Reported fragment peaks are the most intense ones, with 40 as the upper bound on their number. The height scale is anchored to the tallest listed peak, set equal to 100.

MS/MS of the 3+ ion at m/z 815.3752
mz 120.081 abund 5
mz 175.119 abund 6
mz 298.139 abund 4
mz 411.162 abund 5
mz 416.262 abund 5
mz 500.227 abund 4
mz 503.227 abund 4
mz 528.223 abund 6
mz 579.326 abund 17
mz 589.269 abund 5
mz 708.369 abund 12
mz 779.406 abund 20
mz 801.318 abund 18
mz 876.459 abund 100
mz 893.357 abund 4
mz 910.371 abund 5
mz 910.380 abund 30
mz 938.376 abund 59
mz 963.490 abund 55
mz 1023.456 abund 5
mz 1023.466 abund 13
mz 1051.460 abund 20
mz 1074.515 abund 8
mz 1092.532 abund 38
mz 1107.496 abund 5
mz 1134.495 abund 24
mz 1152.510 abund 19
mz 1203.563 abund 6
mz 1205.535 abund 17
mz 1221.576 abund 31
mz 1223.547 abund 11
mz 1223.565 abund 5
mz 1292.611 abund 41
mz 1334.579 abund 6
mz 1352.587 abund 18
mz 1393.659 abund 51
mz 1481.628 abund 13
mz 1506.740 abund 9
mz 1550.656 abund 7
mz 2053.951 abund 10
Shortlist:
  FDQHSGEHLTAEESPAEYLQR: 99%
Monoisotopic mass: 2443.1040 Da
Precursor error: -0.1 ppm
Intensity explained: 96%
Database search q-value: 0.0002
From protein: ATP-binding cassette sub-family F member 1 (LOC113492531, A0A7E5VC04)
Measured neutral mass: 2443.104 Da
Matched peaks: 175.119 (y1 +R) | 416.262 (y3 +LQ) | 579.326 (y4 +Y) | 708.369 (y5 +E) | 779.406 (y6 +A) | 876.459 (y7 +P) | 963.490 (y8 +S) | 1092.532 (y9 +E) | 1221.576 (y10 +E) | 1292.611 (y11 +A) | 1393.659 (y12 +T) | 1506.740 (y13 +L) | 2053.951 (y18) | 528.223 (b4) | 801.318 (b7 +SGE) | 938.376 (b8 +H) | 1051.460 (b9 +L) | 1152.510 (b10 +T) | 1223.547 (b11 +A) | 1352.587 (b12 +E) | 1481.628 (b13 +E) | 1074.515 (y9-H2O) | 1203.563 (y10-H2O) | 1134.495 (b10-H2O) | 1205.535 (b11-H2O) | 1334.579 (b12-H2O) | 1550.656 (b14-H2O) | 500.227 (a4) | 910.380 (a8) | 1023.466 (a9) | 298.139 (internal PAE) | 411.162 (internal HSGE) | 120.081 (imm(F))

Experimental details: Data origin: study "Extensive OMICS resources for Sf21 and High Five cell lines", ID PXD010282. The study's record names Spodoptera frugiperda and Trichoplusia ni. Conditions of this sample: strain: High Five; material: cells; extract: tryptic peptides, high pH reversed-phase prefractionated; method: MaxQuant Andromeda peak list, HCD FTMS. Enzymatic digestion was performed using trypsin. The peak lists were processed by MaxQuant, which moves fragments of known charge to their 1+ m/z.